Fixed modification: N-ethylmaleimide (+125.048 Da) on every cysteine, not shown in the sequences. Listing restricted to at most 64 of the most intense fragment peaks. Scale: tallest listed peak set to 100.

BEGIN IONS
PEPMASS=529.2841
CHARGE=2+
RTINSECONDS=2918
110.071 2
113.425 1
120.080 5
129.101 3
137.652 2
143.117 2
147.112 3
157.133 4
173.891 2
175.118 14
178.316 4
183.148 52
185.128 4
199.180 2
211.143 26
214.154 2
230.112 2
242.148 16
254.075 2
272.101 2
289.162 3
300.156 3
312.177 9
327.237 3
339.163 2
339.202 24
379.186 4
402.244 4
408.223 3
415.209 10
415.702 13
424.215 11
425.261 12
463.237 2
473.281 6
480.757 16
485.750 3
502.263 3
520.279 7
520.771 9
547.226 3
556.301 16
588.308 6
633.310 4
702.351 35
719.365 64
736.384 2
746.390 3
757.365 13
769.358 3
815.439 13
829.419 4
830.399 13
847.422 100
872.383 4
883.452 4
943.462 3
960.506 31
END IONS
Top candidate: PLQYMLHR (almost certain)
Mods: none
Chemical formula: C48H76N14O11S
Monoisotopic mass: 1056.5539 Da
Precursor mass error: -0.2 ppm
Cleavages seen: 7 of 7
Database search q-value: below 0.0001
Peptide ends: one end was not made by the enzyme
Residues whose order the peaks leave open: none
Peak identities: 110.071 is immonium H | 175.118 is y1 | 183.148 is a2 | 211.143 is b2 | 214.154 is int. LQ-28 | 242.148 is int. LQ | 312.177 is y2 | 339.202 is b3 | 415.702 is y6-17(2+) | 424.215 is y6(2+) | 425.261 is y3 | 480.757 is y7(2+) | 502.263 is b4 | 520.279 is precursor-18(2+) | 520.771 is precursor-17(2+) | 556.301 is y4 | 633.310 is b5 | 719.365 is y5 | 746.390 is b6 | 830.399 is y6-17 | 847.422 is y6 | 883.452 is b7 | 960.506 is y7

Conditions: The study covers Yarrowia lipolytica and Rhodotorula toruloides. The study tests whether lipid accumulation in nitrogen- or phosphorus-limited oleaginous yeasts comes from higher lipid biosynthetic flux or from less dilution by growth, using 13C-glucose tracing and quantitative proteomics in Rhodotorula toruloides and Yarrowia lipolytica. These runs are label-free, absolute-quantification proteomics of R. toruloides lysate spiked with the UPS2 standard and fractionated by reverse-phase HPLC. Recorded for this sample: strain: IFO0880; material: cells; method: label-free data-dependent acquisition, Orbitrap Fusion Lumos. Digestion protease: trypsin. Precursor fragmentation: HCD.